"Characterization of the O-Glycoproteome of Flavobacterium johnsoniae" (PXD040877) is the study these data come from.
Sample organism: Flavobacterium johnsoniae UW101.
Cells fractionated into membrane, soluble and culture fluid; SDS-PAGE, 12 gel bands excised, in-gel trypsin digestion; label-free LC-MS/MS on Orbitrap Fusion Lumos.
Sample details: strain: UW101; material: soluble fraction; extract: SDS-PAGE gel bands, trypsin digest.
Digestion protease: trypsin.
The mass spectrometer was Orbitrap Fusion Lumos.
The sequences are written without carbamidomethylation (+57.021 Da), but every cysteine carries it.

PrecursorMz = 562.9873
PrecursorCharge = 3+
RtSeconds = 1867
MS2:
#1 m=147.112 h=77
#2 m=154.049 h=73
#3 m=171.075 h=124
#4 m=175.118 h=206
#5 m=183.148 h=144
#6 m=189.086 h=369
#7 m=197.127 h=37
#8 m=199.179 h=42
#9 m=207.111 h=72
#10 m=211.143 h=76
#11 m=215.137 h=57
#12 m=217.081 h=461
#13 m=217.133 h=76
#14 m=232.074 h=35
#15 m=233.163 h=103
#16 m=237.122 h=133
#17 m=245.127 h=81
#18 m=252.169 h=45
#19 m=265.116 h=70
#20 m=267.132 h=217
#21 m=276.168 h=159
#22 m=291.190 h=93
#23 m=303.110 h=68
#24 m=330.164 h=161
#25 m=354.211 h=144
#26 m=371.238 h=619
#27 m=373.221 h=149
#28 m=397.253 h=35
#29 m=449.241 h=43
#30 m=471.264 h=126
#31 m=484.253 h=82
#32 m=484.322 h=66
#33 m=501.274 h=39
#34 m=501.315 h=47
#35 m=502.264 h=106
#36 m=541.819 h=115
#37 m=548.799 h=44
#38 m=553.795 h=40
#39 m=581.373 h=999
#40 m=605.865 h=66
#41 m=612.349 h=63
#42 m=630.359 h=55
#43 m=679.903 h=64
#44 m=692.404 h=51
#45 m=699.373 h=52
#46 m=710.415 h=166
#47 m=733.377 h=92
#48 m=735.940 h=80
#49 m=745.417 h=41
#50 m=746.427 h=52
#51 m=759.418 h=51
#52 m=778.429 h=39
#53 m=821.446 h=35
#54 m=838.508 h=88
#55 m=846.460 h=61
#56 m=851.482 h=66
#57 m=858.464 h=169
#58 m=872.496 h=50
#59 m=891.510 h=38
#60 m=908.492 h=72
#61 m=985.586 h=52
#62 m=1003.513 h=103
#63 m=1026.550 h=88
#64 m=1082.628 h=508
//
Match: SELFKPFKEPIPVR - confident
Molecular formula: C81H127N19O20
Error: -6.2 ppm
From protein: Transcriptional regulator, LysR family (Fjoh_4028, A5FCM7)
Protein positions: 254-267
Taxon: Flavobacterium johnsoniae
Precursor neutral mass: 1685.940 Da
Interpreted peaks: y1 +R (175.12), y3 +PV (371.24), y4 +I (484.32), y5 +P (581.37), y5++ (291.19), y6 +E (710.42), y7 +K (838.51), y8 +F (985.59), y9 +P (1082.63), y9++ (541.82), y10++ +K (605.87), y12++ +LF (735.94), b2 +SE (217.08), b3 +L (330.16), b9++ (553.80), y3-NH3 (354.21), y6-H2O (692.40), a2 (189.09), internal PI-CO (183.15), internal PV (197.13), internal PI (211.14), internal PF-CO (217.13), internal PF (245.13), internal FK (276.17), internal FKP (373.22), internal KPFK (501.32), internal PFKE (502.26)